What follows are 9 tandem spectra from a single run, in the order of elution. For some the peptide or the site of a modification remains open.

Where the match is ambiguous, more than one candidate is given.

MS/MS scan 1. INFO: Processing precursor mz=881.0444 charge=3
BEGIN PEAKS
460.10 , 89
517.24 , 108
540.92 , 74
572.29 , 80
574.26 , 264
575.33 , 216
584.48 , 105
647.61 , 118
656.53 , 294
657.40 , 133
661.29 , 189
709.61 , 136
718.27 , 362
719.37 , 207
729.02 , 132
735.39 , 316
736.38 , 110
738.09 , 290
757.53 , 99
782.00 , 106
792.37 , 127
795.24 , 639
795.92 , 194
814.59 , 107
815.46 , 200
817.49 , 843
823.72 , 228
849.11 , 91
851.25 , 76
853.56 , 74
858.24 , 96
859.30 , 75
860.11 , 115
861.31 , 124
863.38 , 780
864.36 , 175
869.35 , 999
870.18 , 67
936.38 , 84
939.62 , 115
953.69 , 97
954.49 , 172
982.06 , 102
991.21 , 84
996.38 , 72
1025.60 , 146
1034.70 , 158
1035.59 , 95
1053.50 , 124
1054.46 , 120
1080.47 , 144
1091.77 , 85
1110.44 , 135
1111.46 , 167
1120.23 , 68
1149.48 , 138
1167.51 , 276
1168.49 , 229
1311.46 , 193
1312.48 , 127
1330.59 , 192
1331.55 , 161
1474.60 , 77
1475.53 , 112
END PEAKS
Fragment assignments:
- y_6, 460.10
- y_7, 517.24
- b_12^2, 540.92
- b_6, 572.29
- y_8, 574.26
- y_15^2 or b_13^2, 584.48
- y_17^2, 656.53
- y_9, 661.29
- y_10, 718.27
- y_10 M+1, 719.37
- b_16-H2O^2 or y_18-H2O^2, 729.02
- b_7, 735.39
- b_7 M+1, 736.38
- y_18^2 or b_16^2, 738.09
- b_17-H2O^2, 757.53
- b_8, 792.37
- b_18^2, 795.24
- b_19-H2O^2, 814.59
- y_21^2, 853.56
- b_9-H2O, 861.31
- y_11-H2O, 863.38
- b_10, 936.38
- b_22-H2O^2, 982.06
- b_22^2, 991.21
- y_12, 996.38
- b_23-H2O^2, 1025.60
- b_23^2, 1034.70
- y_13, 1053.50
- b_12, 1080.47
- y_14, 1110.44
- b_26^2, 1120.23
- y_15 or b_13, 1167.51
- y_17, 1311.46
- y_17 M+1, 1312.48
- b_14, 1330.59
- b_14 M+1, 1331.55
Candidate sequences:
* (tmt)-GGGGGGYGSGGSSYGSGGGS(fo)YGSGGGGGGGR (prob. 90%)
Modified residues: a TMT 6/10/11-plex tag on the N-terminus and formylation on S20 | Mass error: +3.4 ppm | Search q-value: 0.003 | Organism: Homo sapiens | Observed mass: 2640.111 Da

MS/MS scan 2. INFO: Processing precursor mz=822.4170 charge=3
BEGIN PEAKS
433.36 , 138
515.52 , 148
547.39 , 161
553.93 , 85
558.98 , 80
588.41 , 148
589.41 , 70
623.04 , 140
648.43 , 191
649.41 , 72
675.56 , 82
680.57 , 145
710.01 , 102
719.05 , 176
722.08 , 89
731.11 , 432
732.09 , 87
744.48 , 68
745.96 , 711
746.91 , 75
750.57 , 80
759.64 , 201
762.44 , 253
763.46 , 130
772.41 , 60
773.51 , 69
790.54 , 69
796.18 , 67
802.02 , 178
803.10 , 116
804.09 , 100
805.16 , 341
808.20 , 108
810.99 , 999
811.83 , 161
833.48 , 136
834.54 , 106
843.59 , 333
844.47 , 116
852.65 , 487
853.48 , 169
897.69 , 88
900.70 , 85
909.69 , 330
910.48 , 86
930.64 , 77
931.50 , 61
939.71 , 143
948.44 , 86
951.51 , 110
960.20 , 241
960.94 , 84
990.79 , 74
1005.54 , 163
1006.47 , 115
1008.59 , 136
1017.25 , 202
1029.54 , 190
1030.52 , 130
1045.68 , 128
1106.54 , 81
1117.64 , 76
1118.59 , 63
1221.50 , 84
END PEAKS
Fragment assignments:
- y_2, 433.36
- b_7^2, 515.52
- y_3, 547.39
- y_9^2, 553.93
- b_8^2, 558.98
- b_3, 588.41
- b_3 M+1, 589.41
- b_9^2, 623.04
- y_4, 648.43
- y_4 M+1, 649.41
- y_11^2, 675.56
- b_10^2, 680.57
- y_12^2, 719.05
- b_11-H2O^2, 722.08
- b_11^2, 731.11
- b_12-H2O^2, 750.57
- b_12^2, 759.64
- y_5, 762.44
- y_5 M+1, 763.46
- b_5, 772.41
- y_6, 833.48
- b_6, 843.59
- b_6 M+1, 844.47
- b_14^2, 852.65
- b_15^2, 909.69
- y_16^2, 939.71
- y_7, 948.44
- b_16^2, 960.20
- y_8, 1005.54
- y_8 M+1, 1006.47
- b_17^2, 1017.25
- b_7, 1029.54
- b_7 M+1, 1030.52
- b_18^2 or y_18-H2O^2, 1045.68
- y_9, 1106.54
Candidate sequences:
* K(tmt)TEPSAWSQDTGDANTNGK(tmt) (prob. 90%)
* (tmt)-KTEPSAWSQDTGDANTNGK(tmt) (prob. 5%)
Modified residues: a TMT 6/10/11-plex tag on K1 and a TMT 6/10/11-plex tag on K19 | Mass error: +2.3 ppm | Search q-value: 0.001 | Organism: Homo sapiens | Observed mass: 2464.229 Da

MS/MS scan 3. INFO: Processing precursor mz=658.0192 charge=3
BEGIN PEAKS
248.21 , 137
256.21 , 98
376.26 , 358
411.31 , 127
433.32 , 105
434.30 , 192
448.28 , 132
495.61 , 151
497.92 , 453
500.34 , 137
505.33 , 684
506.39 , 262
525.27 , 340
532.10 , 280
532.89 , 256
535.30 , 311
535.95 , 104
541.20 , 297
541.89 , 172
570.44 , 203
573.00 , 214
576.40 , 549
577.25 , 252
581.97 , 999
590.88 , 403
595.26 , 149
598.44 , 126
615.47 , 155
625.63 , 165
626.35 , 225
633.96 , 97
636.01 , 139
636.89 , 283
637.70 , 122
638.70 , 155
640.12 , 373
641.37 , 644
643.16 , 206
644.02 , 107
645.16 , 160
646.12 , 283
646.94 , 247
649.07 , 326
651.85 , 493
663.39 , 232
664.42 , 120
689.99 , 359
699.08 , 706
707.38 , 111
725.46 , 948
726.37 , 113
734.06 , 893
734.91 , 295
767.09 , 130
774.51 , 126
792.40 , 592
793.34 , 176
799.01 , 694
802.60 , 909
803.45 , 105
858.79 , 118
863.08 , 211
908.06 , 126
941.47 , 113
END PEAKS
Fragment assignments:
- y_1, 376.26
- b_7^2, 497.92
- y_2, 505.33
- y_2 M+1, 506.39
- b_8^2, 541.20
- b_3, 570.44
- y_3, 576.40
- y_3 M+1, 577.25
- b_9^2, 590.88
- y_4, 663.39
- y_4 M+1, 664.42
- b_11^2, 699.08
- b_4, 707.38
- y_5, 792.40
- y_5 M+1, 793.34
- b_13^2, 799.01
Candidate sequences:
* (tmt)-NIIHGS(fo)DSVESAEK(tmt) (prob. 75%)
* (tmt)-NIIHGSDS(fo)VESAEK(tmt) (prob. 15%)
* other (prob. 10%)
Organism: Homo sapiens | Observed mass: 1971.036 Da

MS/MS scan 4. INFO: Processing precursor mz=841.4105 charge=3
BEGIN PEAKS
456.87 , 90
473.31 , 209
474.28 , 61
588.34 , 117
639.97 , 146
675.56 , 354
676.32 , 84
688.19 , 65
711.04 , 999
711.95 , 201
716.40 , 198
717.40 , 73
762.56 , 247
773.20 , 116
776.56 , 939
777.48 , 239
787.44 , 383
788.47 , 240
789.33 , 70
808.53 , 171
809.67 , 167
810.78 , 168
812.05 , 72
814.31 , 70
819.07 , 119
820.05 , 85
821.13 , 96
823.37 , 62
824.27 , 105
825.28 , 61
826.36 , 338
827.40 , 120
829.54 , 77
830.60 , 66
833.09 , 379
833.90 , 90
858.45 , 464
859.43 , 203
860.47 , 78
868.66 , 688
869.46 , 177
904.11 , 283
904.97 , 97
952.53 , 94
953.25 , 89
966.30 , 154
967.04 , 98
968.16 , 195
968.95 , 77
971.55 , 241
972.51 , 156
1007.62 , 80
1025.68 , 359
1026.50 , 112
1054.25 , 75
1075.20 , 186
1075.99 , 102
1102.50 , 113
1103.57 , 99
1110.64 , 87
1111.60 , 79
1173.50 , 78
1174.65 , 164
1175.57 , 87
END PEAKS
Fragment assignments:
- y_4, 473.31
- y_4 M+1, 474.28
- y_5, 588.34
- b_9^2, 639.97
- b_10^2, 675.56
- b_11^2, 711.04
- y_6, 716.40
- y_6 M+1, 717.40
- b_12^2, 776.56
- y_7, 787.44
- b_13^2, 833.09
- y_8, 858.45
- y_8 M+1, 859.43
- b_14^2, 868.66
- b_15^2, 904.11
- b_16^2, 968.16
- y_9, 971.55
- y_9 M+1, 972.51
- b_17^2, 1025.68
- y_19^2, 1054.25
- b_18^2, 1075.20
- y_10 or y_20-H2O^2, 1102.50
- b_19^2, 1110.64
- y_11, 1173.50
- b_20^2, 1174.65
Candidate sequences:
* (tmt)-ADRDESS(fo)PYAAMLAAQDVAQR (prob. 45%)
* (tmt)-ADRDES(fo)SPYAAMLAAQDVAQR (prob. 35%)
* other (prob. 20%)
Observed mass: 2521.210 Da

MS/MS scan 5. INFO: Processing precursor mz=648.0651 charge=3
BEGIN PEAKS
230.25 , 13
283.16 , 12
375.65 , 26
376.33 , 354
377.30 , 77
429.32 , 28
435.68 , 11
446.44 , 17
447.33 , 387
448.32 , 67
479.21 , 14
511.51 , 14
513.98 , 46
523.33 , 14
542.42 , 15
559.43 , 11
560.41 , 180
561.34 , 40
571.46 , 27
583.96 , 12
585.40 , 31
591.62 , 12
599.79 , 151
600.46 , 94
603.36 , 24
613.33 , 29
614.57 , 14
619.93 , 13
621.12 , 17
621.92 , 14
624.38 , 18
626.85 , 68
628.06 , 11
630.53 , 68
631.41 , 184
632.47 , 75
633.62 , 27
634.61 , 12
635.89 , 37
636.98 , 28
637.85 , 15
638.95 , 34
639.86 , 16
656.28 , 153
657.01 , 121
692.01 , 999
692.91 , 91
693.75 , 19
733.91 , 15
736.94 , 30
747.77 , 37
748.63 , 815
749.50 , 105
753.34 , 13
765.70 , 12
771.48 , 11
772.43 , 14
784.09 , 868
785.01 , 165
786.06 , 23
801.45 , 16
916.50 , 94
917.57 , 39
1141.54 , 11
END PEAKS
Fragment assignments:
- y_1, 376.33
- y_1 M+1, 377.30
- y_2-H2O, 429.32
- y_2, 447.33
- y_2 M+1, 448.32
- y_8^2, 513.98
- y_3, 560.41
- y_3 M+1, 561.34
- b_8^2, 571.46
- b_9^2, 599.79
- y_4, 631.41
- y_4 M+1, 632.47
- b_10^2, 656.28
- b_11^2, 692.01
- b_12^2, 748.63
- b_13^2, 784.09
- b_6, 916.50
- b_6 M+1, 917.57
Candidate sequences:
* (tmt)-LAPIT(fo)YPQGLALAK(tmt) (prob. 90%)
Modified residues: a TMT 6/10/11-plex tag on the N-terminus, formylation on T5 and a TMT 6/10/11-plex tag on K14 | Mass error: +1.5 ppm | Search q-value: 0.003 | Organism: Homo sapiens | Observed mass: 1941.173 Da

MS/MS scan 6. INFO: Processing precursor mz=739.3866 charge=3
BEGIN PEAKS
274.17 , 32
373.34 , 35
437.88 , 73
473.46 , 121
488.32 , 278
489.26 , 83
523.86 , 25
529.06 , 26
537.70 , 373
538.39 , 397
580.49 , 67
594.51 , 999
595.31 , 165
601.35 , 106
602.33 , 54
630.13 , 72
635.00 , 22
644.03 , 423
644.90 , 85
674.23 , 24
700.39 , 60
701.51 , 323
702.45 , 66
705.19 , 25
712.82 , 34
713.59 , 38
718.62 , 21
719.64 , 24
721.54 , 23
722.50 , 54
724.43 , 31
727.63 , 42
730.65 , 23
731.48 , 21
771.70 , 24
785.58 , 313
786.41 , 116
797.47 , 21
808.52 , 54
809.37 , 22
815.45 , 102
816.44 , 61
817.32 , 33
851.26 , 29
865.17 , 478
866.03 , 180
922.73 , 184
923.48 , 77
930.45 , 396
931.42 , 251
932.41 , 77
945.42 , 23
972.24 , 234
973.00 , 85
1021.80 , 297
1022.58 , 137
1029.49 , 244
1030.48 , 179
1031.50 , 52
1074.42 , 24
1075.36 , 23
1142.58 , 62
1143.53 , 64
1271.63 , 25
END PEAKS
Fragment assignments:
- y_2, 274.17
- y_3, 373.34
- b_6^2, 437.88
- b_7^2, 473.46
- y_4, 488.32
- y_4 M+1, 489.26
- b_8^2, 537.70
- b_9^2, 594.51
- y_5, 601.35
- y_5 M+1, 602.33
- b_10^2, 644.03
- b_11^2, 701.51
- y_7-H2O, 797.47
- b_13^2, 808.52
- y_7, 815.45
- y_7 M+1, 816.44
- b_14^2, 865.17
- b_15^2, 922.73
- y_8, 930.45
- y_8 M+1, 931.42
- b_7, 945.42
- b_16^2, 972.24
- b_17^2, 1021.80
- y_9, 1029.49
- y_9 M+1, 1030.48
- b_8, 1074.42
- y_10, 1142.58
- y_11, 1271.63
Candidate sequences:
* (tmt)-GHYTEGAELVDS(fo)VLDVVR (prob. 90%)
Modified residues: a TMT 6/10/11-plex tag on the N-terminus and formylation on S12 | Mass error: +2.5 ppm | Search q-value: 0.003 | Observed mass: 2215.138 Da

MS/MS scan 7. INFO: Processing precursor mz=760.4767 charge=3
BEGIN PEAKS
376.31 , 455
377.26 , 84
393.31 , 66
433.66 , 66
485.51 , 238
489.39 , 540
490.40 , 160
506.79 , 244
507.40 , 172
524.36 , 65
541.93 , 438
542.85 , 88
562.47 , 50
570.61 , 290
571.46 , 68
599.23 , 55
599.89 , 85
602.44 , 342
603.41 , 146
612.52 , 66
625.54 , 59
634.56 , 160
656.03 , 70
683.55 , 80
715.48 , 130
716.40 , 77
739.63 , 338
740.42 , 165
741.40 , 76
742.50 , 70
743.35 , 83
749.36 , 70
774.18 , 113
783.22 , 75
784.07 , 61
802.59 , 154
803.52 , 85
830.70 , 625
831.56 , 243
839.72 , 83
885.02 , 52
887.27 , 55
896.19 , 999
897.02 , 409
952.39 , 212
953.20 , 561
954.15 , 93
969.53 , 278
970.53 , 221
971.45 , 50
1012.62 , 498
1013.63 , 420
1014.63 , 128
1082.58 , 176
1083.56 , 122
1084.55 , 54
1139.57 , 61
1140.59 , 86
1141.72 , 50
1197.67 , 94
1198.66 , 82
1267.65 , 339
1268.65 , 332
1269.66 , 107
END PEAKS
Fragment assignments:
- y_1, 376.31
- y_1 M+1, 377.26
- b_9^2, 485.51
- y_2, 489.39
- y_2 M+1, 490.40
- y_7^2, 506.79
- b_10^2, 541.93
- y_9^2, 599.23
- y_3, 602.44
- y_3 M+1, 603.41
- b_4, 612.52
- b_12-H2O^2, 625.54
- b_12^2, 634.56
- y_10^2, 656.03
- y_4, 715.48
- y_4 M+1, 716.40
- b_14^2, 739.63
- y_5, 802.59
- y_5 M+1, 803.52
- b_16-H2O^2, 830.70
- b_16^2, 839.72
- b_17^2, 896.19
- b_18^2, 952.39
- b_9, 969.53
- y_7, 1012.62
- b_10, 1082.58
- b_10 M+1, 1083.56
- b_11, 1139.57
- y_8, 1140.59
- y_8 M+1, 1141.72
- y_9, 1197.67
- y_9 M+1, 1198.66
- b_12, 1267.65
- b_12 M+1, 1268.65
Candidate sequences:
* (tmt)-VAVLGAS(fo)GGIGQPLSLLLK(tmt) (prob. 85%)
* other (prob. 15%)
Modified residues: a TMT 6/10/11-plex tag on the N-terminus, formylation on S7 and a TMT 6/10/11-plex tag on K19 | Mass error: +2.3 ppm | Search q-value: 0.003 | Organism: Homo sapiens | Observed mass: 2278.408 Da

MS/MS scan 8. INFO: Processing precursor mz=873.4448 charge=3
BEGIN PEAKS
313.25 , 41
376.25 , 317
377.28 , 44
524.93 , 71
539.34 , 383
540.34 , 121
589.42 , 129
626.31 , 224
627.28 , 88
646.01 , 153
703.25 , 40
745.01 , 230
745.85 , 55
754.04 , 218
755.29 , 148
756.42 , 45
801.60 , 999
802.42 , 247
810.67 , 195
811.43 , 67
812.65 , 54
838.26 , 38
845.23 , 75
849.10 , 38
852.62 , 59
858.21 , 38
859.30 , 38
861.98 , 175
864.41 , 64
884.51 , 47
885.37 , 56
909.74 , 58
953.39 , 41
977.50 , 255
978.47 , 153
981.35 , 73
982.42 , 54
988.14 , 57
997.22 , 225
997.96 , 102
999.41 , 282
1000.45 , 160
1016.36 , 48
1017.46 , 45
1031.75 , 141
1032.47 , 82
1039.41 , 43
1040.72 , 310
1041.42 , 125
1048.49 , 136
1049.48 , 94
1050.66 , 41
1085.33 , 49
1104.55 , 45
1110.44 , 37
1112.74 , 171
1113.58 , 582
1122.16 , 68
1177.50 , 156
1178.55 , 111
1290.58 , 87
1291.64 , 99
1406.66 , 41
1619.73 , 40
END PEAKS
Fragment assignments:
- y_1, 376.25
- y_1 M+1, 377.28
- y_2, 539.34
- y_2 M+1, 540.34
- b_9^2, 589.42
- y_3, 626.31
- y_3 M+1, 627.28
- b_10^2, 646.01
- b_11^2, 703.25
- b_12-H2O^2, 745.01
- b_12^2, 754.04
- y_4, 755.29
- y_4 M+1, 756.42
- b_13-H2O^2, 801.60
- b_13^2, 810.67
- b_6, 864.41
- y_5, 884.51
- b_7, 977.50
- b_7 M+1, 978.47
- y_6-H2O, 981.35
- b_16-H2O^2, 988.14
- b_16^2, 997.22
- y_6, 999.41
- y_6 M+1, 1000.45
- b_17^2, 1040.72
- b_8, 1048.49
- b_8 M+1, 1049.48
- b_18^2, 1122.16
- b_9, 1177.50
- b_9 M+1, 1178.55
- b_10, 1290.58
- b_13, 1619.73
Candidate sequences:
* (tmt)-TAFDEAIAELDTLN(deam)EESYK(tmt) (prob. 95%)
Modified residues: a TMT 6/10/11-plex tag on the N-terminus, deamidation on N14 and a TMT 6/10/11-plex tag on K19 | Mass error: +2.8 ppm | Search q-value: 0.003 | Organism: Homo sapiens | Observed mass: 2617.313 Da

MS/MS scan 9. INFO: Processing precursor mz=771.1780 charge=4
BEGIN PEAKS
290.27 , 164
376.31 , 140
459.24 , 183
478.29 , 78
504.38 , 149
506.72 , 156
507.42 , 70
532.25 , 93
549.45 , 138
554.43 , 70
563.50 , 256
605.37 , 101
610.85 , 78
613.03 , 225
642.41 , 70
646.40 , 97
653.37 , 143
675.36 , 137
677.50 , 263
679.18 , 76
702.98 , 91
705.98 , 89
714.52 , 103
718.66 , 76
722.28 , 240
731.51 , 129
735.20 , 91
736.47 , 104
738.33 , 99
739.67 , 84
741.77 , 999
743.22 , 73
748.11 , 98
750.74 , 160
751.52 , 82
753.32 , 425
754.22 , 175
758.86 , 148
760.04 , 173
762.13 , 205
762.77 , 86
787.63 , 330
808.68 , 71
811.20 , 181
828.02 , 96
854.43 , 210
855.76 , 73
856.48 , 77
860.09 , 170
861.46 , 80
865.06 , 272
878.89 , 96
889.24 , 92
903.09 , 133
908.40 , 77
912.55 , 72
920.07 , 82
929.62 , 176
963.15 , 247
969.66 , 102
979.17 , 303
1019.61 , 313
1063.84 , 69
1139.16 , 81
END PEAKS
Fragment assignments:
- b_3^2, 290.27
- y_1, 376.31
- b_6^2, 478.29
- y_2, 504.38
- b_7^2, 506.72
- b_8^2, 563.50
- y_3, 605.37
- b_9^2, 613.03
- y_16^3, 653.37
- b_10^2, 677.50
- b_11^2, 705.98
- y_11^2, 714.52
- b_12^2, 762.77
- b_5, 808.68
- y_14^2, 865.06
- b_14^2, 878.89
- b_23^3, 903.09
- y_15^2, 929.62
- y_16^2, 979.17
Candidate sequences:
* (tmt)-VIHDNFGIVEGLMTT(fo)VHAITATQK(tmt) (prob. 40%)
* (tmt)-VIHDNFGIVEGLMT(fo)TVHAITATQK(tmt) (prob. 25%)
* (tmt)-VIHDNFGIVEGLMTTVHAIT(fo)ATQK(tmt) (prob. 20%)
* other (prob. 15%)
Organism: Homo sapiens | Observed mass: 3080.683 Da

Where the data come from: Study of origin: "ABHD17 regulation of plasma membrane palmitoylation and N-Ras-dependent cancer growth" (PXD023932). Derived from Homo sapiens. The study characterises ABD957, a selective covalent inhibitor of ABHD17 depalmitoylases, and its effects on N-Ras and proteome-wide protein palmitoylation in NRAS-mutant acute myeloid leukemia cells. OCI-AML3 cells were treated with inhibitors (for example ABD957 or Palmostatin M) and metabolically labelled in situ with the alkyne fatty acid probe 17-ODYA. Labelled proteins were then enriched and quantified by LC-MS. Conditions of this sample: strain: OCI-AML3; material: cells. Enzymatic digestion was performed using trypsin. Fragmentation was done with CID. Expect fragment mass errors of up to 0.5 m/z.